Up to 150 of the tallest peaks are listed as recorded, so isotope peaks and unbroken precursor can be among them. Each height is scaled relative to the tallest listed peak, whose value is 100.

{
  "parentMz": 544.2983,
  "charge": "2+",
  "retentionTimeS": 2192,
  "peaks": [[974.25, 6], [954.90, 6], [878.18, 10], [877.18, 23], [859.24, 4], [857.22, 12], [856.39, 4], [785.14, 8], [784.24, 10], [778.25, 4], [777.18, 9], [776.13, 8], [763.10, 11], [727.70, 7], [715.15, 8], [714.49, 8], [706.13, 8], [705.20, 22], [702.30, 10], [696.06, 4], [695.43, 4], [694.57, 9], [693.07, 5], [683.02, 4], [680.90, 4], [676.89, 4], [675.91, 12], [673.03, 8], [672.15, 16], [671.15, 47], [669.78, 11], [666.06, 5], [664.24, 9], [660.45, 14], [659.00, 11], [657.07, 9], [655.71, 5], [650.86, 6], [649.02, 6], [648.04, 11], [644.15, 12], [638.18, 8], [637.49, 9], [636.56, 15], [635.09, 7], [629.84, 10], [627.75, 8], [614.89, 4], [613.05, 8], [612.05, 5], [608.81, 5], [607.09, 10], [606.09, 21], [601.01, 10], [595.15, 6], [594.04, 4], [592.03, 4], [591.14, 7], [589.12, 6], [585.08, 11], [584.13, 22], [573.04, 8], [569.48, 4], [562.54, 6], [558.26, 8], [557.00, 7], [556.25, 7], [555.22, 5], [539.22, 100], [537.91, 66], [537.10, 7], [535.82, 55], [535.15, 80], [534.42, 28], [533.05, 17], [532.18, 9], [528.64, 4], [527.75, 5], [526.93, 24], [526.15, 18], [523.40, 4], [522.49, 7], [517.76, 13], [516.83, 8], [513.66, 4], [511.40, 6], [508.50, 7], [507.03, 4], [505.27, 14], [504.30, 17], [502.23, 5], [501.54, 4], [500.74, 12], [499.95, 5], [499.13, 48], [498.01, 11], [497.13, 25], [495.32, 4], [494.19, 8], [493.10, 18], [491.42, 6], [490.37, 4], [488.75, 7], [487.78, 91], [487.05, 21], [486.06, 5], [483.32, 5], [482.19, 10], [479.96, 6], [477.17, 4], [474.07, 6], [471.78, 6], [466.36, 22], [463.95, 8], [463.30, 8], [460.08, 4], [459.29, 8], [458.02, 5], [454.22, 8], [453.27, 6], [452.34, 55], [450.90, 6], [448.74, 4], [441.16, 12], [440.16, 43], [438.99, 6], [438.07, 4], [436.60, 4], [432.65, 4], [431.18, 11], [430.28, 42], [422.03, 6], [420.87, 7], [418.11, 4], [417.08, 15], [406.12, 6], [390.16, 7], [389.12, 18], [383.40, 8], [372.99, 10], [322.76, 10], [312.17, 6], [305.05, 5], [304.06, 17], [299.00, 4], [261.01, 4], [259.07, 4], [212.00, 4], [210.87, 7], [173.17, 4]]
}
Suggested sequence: VGFISSGPPAR
ID confidence: high, 98%
Elemental formula: C49H78N14O14; Intensity explained: 21%; Precursor neutral mass: 1086.582 Da; Residues the ladder does not order: V1-G2, P8-R11
Peaks accounted for:
ion	m/z
prec-H2O^2	535.15
y7	671.15
y4	440.16
y5	497.13
y9^2	466.36
y6	584.13
a4	389.12
b5	504.30
b3	304.06
y7+i	672.15
b4	417.08
y4+i	441.16
b7	648.04
y6+i	585.08
y8	784.24
b6	591.14
b7+i	649.02
b4+i	418.11

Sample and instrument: Peptides were generated by digestion with trypsin. Fragmentation used: CID. MS2 resolution: low (0.5 m/z tolerance).